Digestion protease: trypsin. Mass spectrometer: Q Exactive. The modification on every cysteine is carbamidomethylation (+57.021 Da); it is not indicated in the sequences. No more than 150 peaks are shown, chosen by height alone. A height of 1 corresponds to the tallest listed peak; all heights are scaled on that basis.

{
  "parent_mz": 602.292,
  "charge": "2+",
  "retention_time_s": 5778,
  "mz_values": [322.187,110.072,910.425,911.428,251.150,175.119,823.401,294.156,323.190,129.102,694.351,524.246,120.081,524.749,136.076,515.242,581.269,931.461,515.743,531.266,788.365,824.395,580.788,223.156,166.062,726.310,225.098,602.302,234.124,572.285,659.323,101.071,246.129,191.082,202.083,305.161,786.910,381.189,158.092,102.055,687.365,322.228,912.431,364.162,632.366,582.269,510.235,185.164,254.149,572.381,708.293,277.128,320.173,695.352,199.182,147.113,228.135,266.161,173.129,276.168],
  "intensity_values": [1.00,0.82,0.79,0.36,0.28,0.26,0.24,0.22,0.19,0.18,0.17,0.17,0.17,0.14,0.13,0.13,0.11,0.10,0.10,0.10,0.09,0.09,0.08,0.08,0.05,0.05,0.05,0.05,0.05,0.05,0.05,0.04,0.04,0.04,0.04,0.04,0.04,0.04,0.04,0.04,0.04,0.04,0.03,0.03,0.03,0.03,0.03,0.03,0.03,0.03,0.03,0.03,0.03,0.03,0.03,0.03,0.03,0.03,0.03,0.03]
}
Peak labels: [(175.119, "y(1)"), (322.187, "y(2)"), (581.269, "y(5)"), (694.351, "y(6)"), (823.401, "y(7)"), (910.425, "y(8)"), (524.246, "y(9)(2+)"), (294.156, "b(2)"), (381.189, "b(3)"), (510.235, "b(4)"), (515.242, "b(9)(2+)"), (158.092, "y(1)-17"), (305.161, "y(2)-17"), (129.102, "a(1)"), (266.161, "a(2)"), (225.098, "HS internal"), (102.055, "imm(E)"), (110.072, "imm(H)"), (120.081, "imm(F)"), (323.190, "y(2) isotope"), (515.743, "b(9)(2+) isotope"), (524.749, "y(9)(2+) isotope"), (582.269, "y(5) isotope"), (695.352, "y(6) isotope"), (911.428, "y(8) isotope"), (912.431, "y(8) 2nd isotope")]
Sequence: [Carbamyl]-LHSELSGDFR
Reliability: very likely, 90%
Could also be: none in contention
Elemental formula: C51H78N16O18
Calculated monoisotopic mass: 1202.5680 Da
Matched intensity: 74%
Bond coverage: 7 of 9
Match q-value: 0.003
Residues the ladder does not order: S6-D8